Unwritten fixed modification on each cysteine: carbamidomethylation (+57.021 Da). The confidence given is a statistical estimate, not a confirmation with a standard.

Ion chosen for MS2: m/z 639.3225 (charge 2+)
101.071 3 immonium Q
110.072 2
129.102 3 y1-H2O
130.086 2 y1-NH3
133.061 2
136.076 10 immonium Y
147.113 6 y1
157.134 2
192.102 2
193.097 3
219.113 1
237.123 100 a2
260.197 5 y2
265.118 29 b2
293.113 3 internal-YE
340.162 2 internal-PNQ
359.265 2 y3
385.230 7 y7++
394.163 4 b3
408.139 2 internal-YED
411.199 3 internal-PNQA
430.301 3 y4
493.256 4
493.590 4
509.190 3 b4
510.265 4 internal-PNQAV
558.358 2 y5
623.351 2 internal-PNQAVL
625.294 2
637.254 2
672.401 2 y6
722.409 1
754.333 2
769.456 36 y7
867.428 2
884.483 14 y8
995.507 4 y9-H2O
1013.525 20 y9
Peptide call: TYEDPNQAVLK (99%)
Monoisotopic mass: 1276.6299 Da | Precursor mass error: +0.4 ppm | Backbone bonds with an ion: 9 of 10 | Protein: Ephrin type-A receptor 2 (EPHA2, P29317) | Taxon: Homo sapiens | Observed mass: 1276.630 Da

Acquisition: The material is from Homo sapiens. Sample details: extract: multidrug inhibitor bead kinase enrichment; method: 2 m monolithic silica-C18 column, Q Exactive. These are HCD spectra.